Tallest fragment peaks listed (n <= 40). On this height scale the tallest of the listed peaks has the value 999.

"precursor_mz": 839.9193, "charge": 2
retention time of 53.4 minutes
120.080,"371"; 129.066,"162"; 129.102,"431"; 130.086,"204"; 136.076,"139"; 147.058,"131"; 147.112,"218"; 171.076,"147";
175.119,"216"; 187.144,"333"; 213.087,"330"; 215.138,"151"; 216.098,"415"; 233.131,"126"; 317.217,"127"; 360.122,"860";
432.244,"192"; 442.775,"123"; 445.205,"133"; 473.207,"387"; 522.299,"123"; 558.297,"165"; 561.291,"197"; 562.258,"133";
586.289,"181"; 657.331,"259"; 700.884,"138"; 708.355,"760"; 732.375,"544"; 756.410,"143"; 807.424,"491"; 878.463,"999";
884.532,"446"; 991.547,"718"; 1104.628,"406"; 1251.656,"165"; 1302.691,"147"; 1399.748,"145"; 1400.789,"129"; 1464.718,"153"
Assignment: TNPDM[Oxidation]LLAVFEDAVK
Chance of being right: 99%
Elemental formula: C74H119N17O25S
Monoisotopic mass: 1677.8284 Da
Explained intensity: 73%
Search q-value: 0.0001
Protein match: Zinc finger C3H1 domain-containing protein (ZFC3H1, O60293)
Position in protein: 1571-1585
Peak assignments: 878.463 = y8, 360.122 = internal PDM[Oxidation], 708.355 = y6, 991.547 = y9, 732.375 = y13^2, 807.424 = y7, 129.102 = y1-H2O, 216.098 = b2, 1104.628 = y10, 473.207 = internal PDM[Oxidation]L, 120.080 = F immonium, 213.087 = internal PD, 657.331 = internal PDM[Oxidation]LLA, 147.112 = y1, 130.086 = y1-NH3, 561.291 = y5, 432.244 = y4, 586.289 = internal PDM[Oxidation]LL, 1251.656 = y11, 1302.691 = y12-CH4SO, 1399.748 = y13-CH4SO, 317.217 = y3

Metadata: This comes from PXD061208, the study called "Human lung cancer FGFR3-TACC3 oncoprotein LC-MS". The sample is from Homo sapiens. Conditions of this sample: strain: A549; material: cell lysate immunoprecipitate; genotype: FGFR3 overexpression; extract: anti-FLAG immunoprecipitation. Enzyme: trypsin. Mass spectrometer Orbitrap Exploris 480, fragmentation HCD.